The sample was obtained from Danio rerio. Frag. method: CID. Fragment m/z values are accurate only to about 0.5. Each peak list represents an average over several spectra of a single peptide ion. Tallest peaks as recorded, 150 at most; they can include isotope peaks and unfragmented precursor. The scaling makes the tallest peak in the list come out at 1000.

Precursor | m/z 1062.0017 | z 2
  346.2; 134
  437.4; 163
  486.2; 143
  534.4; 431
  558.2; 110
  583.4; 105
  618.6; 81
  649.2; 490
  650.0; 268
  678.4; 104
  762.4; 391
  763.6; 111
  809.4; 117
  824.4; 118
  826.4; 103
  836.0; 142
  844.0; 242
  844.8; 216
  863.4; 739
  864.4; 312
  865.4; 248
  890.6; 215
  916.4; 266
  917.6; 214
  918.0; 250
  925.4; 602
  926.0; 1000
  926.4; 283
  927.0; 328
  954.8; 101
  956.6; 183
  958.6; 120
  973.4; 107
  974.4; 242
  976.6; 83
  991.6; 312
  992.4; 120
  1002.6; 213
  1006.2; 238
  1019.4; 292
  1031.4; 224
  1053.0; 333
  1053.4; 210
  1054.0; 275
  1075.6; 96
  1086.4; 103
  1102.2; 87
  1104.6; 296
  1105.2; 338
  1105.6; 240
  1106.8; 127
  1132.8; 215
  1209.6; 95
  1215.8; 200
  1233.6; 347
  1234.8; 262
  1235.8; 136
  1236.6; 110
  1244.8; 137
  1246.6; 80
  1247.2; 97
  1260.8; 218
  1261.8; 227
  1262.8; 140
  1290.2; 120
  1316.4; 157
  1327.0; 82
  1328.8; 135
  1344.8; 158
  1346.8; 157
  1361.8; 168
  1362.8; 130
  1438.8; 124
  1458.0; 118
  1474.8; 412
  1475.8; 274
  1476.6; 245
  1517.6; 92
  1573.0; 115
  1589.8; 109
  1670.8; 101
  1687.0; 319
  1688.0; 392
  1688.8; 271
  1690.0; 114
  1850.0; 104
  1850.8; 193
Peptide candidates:
1. IC(cam)YPDLQELQTLDETER - 99%
Modifications: carbamidomethylation on C2; Chemical formula: C90H143N23O34S; Theoretical neutral mass: 2121.9889 Da; Stretches of unproven order: I1-C2, P4-D5, L6-Q7, T11-R17
Assigned peaks:
ion	m/z
y7	863.4
y15^2	925.4
y5 or b5	649.2
y4 or b4	534.4
y12	1474.8
y14 iso1	1688.0
y6 or b6	762.4
y10	1233.6
p-H2O^2	1053.0
y14	1687.0
y8	991.6
y7 iso1	864.4
y9	1104.6
b8	1019.4
y12 iso1	1475.8
y14^2	844.0
y8-NH3	974.4
b10	1260.8
b7	890.6
y11 or b11	1361.8
b3	437.4
b11-NH3 or y11-NH3	1344.8
y8 iso1	992.4
y13 or b13	1589.8
y15	1850.0